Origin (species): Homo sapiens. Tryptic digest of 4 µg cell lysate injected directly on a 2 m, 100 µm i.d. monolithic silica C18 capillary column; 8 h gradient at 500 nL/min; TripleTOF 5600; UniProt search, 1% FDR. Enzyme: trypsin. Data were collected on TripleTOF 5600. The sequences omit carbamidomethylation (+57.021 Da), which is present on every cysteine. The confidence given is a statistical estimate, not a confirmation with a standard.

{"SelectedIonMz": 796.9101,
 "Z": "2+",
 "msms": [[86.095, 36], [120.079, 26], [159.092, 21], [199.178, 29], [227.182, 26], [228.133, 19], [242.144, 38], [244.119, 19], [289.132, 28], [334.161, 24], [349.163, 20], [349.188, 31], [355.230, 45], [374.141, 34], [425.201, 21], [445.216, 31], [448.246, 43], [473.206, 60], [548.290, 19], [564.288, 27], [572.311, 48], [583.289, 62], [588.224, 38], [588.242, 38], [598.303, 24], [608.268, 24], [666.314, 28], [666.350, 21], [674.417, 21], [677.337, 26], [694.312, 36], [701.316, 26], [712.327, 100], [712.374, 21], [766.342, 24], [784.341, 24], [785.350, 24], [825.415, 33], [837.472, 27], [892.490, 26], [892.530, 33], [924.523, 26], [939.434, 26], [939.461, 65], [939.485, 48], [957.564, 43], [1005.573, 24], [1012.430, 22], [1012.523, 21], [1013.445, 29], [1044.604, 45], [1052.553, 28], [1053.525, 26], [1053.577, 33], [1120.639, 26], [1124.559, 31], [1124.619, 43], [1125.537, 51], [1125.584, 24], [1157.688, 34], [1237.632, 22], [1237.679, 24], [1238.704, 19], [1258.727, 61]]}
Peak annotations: 892.490 -> y8, 1005.573 -> y9 +I, 374.141 -> b3 +[Gln->pyro-Glu]-QFD, 473.206 -> b4 +V, 588.224 -> b5 +D, 701.316 -> b6 +I, 1053.525 -> b10-H2O, 86.095 -> Imm-L/I, 120.079 -> Imm-F
Proposed sequence: [Gln->pyro-Glu]-QFDVDILISGHTHK (0.90)
Mods: cyclisation to pyroglutamate on the N-terminus
Formula: C72H109N19O22
Mass error: +3.9 ppm
Bonds covered: 4 of 13
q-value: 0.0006
Source protein: Vacuolar protein sorting-associated protein 29 (VPS29, Q9UBQ0)
Species: Homo sapiens
Precursor neutral mass: 1591.806 Da
Order not shown by the fragments: Q1-D3, L7-K14